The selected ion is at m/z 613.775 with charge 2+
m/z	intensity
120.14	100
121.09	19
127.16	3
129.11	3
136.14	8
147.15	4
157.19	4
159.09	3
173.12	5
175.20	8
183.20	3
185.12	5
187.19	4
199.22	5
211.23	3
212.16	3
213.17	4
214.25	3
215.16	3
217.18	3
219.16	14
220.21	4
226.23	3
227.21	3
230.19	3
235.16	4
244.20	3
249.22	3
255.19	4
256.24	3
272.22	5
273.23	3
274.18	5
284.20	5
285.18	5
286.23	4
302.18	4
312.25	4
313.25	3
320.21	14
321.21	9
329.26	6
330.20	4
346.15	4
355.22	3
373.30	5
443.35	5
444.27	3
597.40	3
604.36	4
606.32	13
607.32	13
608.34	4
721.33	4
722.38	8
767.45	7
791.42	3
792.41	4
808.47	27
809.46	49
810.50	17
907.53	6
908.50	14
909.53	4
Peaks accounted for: 120.14: imm F, 808.47: y7, 320.21: b3, 606.32: y5, 136.14: imm Y, 175.20: y1, 329.26: y3, 907.53: y8, 173.12: b2, 443.35: y4, 272.22: y2, 255.19: y2-NH3, 157.19: y1-H2O, 312.25: y3-NH3, 721.33: y6, 302.18: b3-H2O, 791.42: y7-NH3
Putative peptide: GDFVSDYNGPR
Match probability: 99%
Mods: none; Monoisotopic mass: 1225.5364 Da; Backbone bonds with an ion: 9 of 10; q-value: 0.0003; Source protein: Protein disulfide-isomerase (LOC409911, A0A7M7TFL1); Protein's organism: Apis mellifera; Stretches of unproven order: G1-D2

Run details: Sample species: Apis mellifera. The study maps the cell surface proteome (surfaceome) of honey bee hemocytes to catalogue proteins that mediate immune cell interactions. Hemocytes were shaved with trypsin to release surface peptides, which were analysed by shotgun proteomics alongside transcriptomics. Sample details: material: hemocytes; extract: cell-surface tryptic shaving peptides. The peptides result from digestion with trypsin. For these measurements the instrument was Orbitrap Exploris 240 and fragmentation was done by HCD. The fragment scans are low resolution (about ±0.5 m/z).